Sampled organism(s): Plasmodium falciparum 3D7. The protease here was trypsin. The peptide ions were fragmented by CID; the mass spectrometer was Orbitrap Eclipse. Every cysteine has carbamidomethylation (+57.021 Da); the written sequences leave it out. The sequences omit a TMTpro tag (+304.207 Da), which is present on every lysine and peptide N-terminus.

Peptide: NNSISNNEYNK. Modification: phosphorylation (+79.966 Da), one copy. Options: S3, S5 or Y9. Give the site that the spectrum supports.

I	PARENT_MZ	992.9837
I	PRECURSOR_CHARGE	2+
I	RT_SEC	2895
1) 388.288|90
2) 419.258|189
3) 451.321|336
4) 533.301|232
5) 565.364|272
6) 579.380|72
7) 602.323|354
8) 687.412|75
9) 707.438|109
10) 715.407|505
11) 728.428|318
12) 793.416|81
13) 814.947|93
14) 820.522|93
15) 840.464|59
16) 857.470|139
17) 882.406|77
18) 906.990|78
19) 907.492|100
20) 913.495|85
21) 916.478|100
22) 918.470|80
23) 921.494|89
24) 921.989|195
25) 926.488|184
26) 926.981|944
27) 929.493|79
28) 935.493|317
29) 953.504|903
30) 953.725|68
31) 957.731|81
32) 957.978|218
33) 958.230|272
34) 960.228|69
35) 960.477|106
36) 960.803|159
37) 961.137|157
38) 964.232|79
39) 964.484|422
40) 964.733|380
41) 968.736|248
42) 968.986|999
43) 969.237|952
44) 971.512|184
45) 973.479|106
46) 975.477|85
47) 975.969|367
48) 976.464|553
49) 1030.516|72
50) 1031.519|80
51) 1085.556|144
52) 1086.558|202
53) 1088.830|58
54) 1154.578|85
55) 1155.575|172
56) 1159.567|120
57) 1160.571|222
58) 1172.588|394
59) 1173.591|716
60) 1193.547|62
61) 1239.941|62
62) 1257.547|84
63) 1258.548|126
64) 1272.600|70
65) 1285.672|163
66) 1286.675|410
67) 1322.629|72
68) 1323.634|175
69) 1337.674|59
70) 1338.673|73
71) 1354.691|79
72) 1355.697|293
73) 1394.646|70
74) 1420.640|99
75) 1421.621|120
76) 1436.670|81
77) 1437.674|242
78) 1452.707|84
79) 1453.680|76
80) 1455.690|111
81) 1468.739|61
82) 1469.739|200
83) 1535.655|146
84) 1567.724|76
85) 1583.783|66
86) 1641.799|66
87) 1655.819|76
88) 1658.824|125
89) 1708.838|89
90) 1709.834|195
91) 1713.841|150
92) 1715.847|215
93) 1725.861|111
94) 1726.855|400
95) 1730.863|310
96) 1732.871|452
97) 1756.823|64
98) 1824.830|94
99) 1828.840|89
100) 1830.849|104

With the modification on S3 there is a fit to y7 at 1172.588 and y8 at 1285.672; with it on S5 there is not. There is a fit between y3 at 728.428, y5 at 971.512 and y7 at 1172.588 and S3, and none between y3 at 728.428, y5 at 971.512 and y7 at 1172.588 and Y9. The modification resides on S3; written in full, NNS(+79.97)ISNNEYNK.

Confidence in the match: high
Fragment matches:
419.26 b1
451.32 y1
533.30 b2
565.36 y2
602.32 b3-H3PO4
715.41 b4-H3PO4
728.43 y3
857.47 y4
882.41 b5-H2O
916.48 b6-H3PO4
953.50 y5-H2O
971.51 y5
1030.52 b7-H3PO4
1031.52 b7-H3PO4 isotope
1085.56 y6
1154.58 y7-H2O
1159.57 b8-H3PO4
1172.59 y7
1257.55 b8
1258.55 b8 isotope
1285.67 y8
1322.63 b9-H3PO4
1354.69 y9-H3PO4
1436.67 b10-H3PO4
1468.74 y10-H3PO4